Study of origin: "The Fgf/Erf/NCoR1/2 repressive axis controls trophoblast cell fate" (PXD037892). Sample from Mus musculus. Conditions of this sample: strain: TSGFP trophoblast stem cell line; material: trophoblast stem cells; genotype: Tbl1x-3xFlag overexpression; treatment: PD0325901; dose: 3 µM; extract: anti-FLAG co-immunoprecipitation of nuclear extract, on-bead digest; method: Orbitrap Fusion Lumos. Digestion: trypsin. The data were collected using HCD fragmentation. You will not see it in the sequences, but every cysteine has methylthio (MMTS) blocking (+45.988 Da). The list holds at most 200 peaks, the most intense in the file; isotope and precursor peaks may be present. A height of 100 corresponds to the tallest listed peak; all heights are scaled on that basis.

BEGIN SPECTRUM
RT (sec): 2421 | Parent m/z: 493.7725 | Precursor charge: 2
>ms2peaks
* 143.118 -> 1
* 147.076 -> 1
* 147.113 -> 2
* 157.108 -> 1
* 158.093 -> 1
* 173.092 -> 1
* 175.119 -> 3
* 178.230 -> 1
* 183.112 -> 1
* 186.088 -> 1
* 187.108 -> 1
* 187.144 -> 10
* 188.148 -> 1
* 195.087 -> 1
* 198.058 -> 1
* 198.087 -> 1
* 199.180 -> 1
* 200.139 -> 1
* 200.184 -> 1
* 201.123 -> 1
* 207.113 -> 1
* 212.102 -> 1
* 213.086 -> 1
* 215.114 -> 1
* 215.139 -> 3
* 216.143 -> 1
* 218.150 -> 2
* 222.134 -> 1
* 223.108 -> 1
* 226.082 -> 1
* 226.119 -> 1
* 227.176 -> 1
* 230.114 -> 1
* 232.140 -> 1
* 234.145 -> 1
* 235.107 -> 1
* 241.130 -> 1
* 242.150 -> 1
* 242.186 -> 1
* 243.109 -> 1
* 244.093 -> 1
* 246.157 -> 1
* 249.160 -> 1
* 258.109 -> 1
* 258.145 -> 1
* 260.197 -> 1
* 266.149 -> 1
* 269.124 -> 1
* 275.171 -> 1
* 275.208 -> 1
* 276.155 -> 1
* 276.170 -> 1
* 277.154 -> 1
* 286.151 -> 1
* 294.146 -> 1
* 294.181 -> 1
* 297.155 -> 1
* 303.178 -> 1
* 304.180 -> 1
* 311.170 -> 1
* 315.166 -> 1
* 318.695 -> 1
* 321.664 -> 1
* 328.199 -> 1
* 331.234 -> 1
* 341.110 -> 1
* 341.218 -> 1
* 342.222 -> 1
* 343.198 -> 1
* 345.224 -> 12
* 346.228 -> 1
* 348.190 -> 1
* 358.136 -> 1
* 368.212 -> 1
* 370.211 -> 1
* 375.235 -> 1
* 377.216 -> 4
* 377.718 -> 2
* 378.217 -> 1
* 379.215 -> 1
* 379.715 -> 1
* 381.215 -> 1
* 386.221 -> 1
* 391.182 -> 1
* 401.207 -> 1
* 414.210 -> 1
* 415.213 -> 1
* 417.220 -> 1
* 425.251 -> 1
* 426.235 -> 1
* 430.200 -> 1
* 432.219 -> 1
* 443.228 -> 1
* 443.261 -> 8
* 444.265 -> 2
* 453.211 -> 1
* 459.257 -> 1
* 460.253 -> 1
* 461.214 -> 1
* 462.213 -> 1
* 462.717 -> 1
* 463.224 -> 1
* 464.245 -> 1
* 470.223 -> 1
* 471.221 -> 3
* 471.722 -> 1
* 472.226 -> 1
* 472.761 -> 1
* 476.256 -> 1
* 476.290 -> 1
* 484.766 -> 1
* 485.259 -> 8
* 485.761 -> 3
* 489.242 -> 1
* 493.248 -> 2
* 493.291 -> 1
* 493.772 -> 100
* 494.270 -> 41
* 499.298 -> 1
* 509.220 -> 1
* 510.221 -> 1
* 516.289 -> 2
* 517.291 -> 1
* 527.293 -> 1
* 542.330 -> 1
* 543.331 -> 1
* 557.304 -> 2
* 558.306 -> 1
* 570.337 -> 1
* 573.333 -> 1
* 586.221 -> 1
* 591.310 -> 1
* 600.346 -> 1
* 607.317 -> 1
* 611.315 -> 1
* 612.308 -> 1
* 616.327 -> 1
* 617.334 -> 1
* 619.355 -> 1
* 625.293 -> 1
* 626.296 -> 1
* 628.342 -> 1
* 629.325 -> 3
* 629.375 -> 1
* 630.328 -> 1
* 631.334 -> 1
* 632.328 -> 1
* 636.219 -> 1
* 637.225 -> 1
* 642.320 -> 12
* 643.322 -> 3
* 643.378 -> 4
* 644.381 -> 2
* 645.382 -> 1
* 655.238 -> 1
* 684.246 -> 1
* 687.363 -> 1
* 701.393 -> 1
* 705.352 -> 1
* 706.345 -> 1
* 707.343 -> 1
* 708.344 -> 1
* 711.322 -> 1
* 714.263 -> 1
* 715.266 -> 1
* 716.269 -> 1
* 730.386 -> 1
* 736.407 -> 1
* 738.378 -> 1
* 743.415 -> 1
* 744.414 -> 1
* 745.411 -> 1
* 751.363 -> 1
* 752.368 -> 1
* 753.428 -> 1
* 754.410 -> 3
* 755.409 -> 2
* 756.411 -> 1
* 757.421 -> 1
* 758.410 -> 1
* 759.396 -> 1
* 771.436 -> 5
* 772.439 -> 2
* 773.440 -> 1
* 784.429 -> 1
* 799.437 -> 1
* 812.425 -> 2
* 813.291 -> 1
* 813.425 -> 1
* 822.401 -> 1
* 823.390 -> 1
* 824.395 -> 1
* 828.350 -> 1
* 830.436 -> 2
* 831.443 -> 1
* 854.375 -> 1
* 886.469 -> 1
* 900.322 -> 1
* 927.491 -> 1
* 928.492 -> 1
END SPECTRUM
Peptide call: REQLDLGR
Confidence: very high, 99%
Lower-ranked matches: none
Chemical formula: C40H71N15O14
Calculated mass: 985.5305 Da
Error: -0.0 ppm
Protein match: LIM domain only 7 (Lmo7, A0AAQ4VMW3)
Location: 943-950
Species: Mus musculus
Order taken from the database: none
Matched peaks: 157.11 y1-H2O; 158.09 y1-NH3; 175.12 y1; 215.11 y2-NH3; 232.14 y2; 269.12 b2-NH3; 286.15 b2; 321.66 b5²⁺; 328.20 y3-NH3; 345.22 y3; 346.23 y3 iso1; 414.21 b3; 415.21 b3 iso1; 443.23 y4-NH3; 460.25 y4; 484.77 prec-H2O²⁺; 485.26 prec-NH3²⁺; 485.76 prec-NH3²⁺ iso1; 493.77 prec²⁺; 494.27 prec²⁺ iso1; 499.30 a4; 527.29 b4; 573.33 y5; 625.29 b5-NH3; 626.30 b5-NH3 iso1; 642.32 b5; 643.32 b5 iso1; 701.39 y6; 738.38 b6-NH3; 784.43 a7; 812.43 b7; 813.43 b7 iso1; 830.44 y7; 831.44 y7 iso1